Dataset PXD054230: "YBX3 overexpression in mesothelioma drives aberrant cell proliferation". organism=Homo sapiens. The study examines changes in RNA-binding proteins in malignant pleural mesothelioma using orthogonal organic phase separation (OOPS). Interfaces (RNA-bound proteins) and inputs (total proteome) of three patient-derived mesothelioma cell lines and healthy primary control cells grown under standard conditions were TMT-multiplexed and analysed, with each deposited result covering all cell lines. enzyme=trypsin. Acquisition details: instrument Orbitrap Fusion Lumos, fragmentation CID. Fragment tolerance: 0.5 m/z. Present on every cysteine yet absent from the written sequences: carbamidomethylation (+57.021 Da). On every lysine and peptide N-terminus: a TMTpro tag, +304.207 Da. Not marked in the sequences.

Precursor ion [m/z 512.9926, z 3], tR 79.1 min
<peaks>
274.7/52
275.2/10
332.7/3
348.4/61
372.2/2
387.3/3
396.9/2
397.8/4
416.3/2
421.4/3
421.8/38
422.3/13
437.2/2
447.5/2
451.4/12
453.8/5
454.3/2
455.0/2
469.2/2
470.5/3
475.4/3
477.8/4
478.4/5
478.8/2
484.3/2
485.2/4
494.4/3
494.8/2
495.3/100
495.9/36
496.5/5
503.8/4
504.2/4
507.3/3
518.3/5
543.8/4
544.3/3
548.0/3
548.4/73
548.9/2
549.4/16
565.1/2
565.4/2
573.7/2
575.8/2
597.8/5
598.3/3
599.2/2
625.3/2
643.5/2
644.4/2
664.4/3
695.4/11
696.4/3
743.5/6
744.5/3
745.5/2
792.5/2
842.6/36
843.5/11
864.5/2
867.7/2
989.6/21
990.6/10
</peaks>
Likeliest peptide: EVPLVFPK
Posterior probability: 0.99
PTMs: only the fixed ones
Error: -0.8 ppm
Share of listed intensity explained: 69%
Protein match: Acyl-coenzyme A thioesterase 9, mitochondrial (ACOT9, Q9Y305)
Location: 400-407
Protein's organism: Homo sapiens
Peak labels: y2(2+) (274.7) | y3(2+) (348.4) | y4(2+) (397.8) | b5(2+) (421.8) | y1 (451.4) | y5(2+) (454.3) | b6(2+) (495.3) | y2 (548.4) | y3 (695.4) | y3 13C (696.4) | b4 (743.5) | b4 13C (744.5) | b5 (842.6) | b5 13C (843.5) | b6 (989.6) | b6 13C (990.6)